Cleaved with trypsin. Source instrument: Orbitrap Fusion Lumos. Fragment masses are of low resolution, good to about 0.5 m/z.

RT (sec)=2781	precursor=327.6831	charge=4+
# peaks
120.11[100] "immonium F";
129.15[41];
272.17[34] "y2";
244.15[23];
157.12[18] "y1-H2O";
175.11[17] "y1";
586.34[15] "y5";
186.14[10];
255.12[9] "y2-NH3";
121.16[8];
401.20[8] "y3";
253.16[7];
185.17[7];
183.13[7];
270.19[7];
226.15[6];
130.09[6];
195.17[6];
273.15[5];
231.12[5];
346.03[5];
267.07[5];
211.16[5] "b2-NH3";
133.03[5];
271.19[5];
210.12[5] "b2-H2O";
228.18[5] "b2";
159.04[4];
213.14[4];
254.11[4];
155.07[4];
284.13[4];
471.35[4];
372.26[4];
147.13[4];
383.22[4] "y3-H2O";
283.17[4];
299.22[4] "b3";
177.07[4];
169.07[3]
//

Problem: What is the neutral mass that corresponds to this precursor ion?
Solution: Result 1306.703 Da; calc: (m/z − 1.00728) × 4.

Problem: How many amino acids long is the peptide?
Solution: Peptide length = 11 residues.

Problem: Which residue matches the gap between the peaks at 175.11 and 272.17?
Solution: That is a gap of 97.06, so it matches proline (P) (residue mass 97.05).

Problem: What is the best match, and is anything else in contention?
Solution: KVAEFFGKEPR [99%]

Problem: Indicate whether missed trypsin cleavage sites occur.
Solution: Missed cleavage count: 2; located after K1 and K8.

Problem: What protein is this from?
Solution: Chaperone protein DnaK (dnaK, P0A6Z0), residues 352 to 362.

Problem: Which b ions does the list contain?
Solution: b2 and b3.